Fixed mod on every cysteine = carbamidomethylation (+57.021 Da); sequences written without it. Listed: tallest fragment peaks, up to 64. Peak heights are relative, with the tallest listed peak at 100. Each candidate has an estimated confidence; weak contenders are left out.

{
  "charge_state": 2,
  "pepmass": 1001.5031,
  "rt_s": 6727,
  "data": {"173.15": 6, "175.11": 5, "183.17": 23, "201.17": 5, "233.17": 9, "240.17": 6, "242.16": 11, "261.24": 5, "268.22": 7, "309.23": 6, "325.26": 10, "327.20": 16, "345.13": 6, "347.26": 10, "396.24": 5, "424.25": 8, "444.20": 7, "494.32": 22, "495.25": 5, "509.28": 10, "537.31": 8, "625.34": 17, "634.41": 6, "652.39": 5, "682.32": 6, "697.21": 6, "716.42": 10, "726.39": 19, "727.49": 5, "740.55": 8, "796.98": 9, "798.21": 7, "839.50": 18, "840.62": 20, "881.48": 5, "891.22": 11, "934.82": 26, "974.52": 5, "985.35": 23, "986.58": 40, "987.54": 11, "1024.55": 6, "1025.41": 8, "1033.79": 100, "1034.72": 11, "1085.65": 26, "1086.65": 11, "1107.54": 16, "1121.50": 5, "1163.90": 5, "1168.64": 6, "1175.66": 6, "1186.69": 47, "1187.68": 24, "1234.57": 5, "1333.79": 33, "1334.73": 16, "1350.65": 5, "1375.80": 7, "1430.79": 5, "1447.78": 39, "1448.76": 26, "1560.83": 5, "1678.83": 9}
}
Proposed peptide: EASGPINFTVFLTMFGE(+14.02)K
P(correct): 80%
Lower-ranked matches: EASGPINFTVFLTMFGEK(+14.02) - 5%
The peaks do not settle the modification site.
Protein match: Myosin regulatory light chain 11 (MYL11, Q96A32)
Taxon: Homo sapiens
Measured neutral mass: 2000.992 Da
Matched peaks, taking the likeliest candidate:
- 347.26: y(3) +GE(+14.02)K
- 494.32: y(4) +F
- 625.34: y(5) +M
- 726.39: y(6) +T
- 839.50: y(7) +L
- 986.58: y(8) +F
- 1085.65: y(9) +V
- 1186.69: y(10) +T
- 1333.79: y(11) +F
- 1447.78: y(12) +N
- 1560.83: y(13) +I
- 201.17: b(2) +EA
- 345.13: b(4) +SG
- 1168.64: y(10)-H2O
- 1430.79: y(12)-NH3
- 183.17: b(2)-H2O
- 327.20: b(4)-H2O
- 424.25: b(5)-H2O
- 537.31: b(6)-H2O
- 652.39: b(7)-NH3
- 173.15: a(2)
- 495.25: y(4) 13C
- 727.49: y(6) 13C
- 987.54: y(8) 13C
- 1086.65: y(9) 13C
- 1187.68: y(10) 13C
- 1334.73: y(11) 13C
- 1448.76: y(12) 13C

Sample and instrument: Taxon: Homo sapiens. The sample: material: skeletal muscle biopsy; clinical group: healthy (no neuromuscular disorder); extract: whole tissue protein lysate, tryptic digest. Enzymatic digestion was performed using trypsin. Measured on Orbitrap Fusion Lumos (HCD). Fragment m/z values are accurate only to about 0.5.